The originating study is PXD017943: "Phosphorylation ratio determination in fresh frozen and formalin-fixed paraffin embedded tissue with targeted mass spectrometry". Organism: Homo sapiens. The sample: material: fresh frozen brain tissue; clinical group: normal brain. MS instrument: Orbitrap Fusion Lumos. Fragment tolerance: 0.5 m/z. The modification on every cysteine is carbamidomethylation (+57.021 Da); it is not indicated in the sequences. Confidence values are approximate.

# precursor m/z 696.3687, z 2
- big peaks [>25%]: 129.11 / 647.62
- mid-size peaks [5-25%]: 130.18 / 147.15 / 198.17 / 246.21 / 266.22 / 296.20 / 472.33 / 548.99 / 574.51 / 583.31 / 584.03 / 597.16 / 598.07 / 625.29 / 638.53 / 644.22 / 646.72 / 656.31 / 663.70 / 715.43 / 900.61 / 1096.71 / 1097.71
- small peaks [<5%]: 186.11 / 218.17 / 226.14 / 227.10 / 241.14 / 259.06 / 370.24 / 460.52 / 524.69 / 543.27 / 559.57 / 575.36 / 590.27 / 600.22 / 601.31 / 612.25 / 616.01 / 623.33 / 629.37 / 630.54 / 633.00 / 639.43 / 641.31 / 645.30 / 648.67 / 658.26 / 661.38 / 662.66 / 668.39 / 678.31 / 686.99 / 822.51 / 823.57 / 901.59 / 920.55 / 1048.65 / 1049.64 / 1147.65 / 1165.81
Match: AGIVEVKGNT(+79.97)PVK
Probability correct: 99%
Modified residues: phosphorylation on T10
Molecular formula: C58H103N16O21P
Monoisotopic mass: 1390.7221 Da
Intensity explained: 44%
Observed mass: 1390.723 Da
Ion assignments:
mz,ion
129.11,b2
147.15,y1
246.21,y2
574.51,b12-H3PO4 2+
583.31,y11-H3PO4 2+
638.53,y5
639.43,y5 iso1
647.62,p-H3PO4 2+
678.31,y6-NH3
1048.65,b11-H3PO4
1147.65,b12-H3PO4
1165.81,y11-H3PO4